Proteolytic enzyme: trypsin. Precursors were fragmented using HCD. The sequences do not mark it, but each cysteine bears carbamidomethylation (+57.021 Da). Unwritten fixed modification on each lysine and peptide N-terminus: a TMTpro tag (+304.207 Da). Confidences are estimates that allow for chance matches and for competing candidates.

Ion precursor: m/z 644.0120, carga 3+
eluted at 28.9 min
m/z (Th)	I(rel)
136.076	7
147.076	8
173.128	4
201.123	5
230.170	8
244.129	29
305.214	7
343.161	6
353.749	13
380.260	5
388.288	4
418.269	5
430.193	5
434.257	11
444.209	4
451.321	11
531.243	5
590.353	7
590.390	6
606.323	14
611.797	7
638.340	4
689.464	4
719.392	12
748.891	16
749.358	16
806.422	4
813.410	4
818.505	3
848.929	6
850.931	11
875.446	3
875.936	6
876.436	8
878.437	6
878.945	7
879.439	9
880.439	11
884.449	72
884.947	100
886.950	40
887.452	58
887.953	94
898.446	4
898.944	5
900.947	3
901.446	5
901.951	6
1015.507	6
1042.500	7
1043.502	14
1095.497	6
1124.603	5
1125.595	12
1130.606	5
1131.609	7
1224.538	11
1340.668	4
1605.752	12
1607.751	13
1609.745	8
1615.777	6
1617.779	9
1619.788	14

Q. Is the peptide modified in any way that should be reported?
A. No.

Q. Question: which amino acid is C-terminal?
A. Lysine, i.e. K.

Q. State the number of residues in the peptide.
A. Length: 11 residues.

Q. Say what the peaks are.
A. 305.214 intact tag; 353.749 y3(2+); 418.269 y4(2+); 434.257 b1; 451.321 y1; 590.353 b3; 590.390 y2-NH3; 606.323 y7(2+); 638.340 precursor-NH3(3+); 689.464 y3-NH3; 719.392 b4; 748.891 y10(2+); 806.422 b5; 818.505 y4-NH3; 1095.497 b7; 1124.603 y6; 1224.538 b8

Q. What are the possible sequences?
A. EGVESCEEVRK 0.99

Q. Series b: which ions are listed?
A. b1, b3, b4, b5, b7 and b8.

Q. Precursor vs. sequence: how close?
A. Computed m/z 644.0114, giving +1.0 ppm error.

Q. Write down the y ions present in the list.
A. y1, y3, y4, y6, y7 and y10.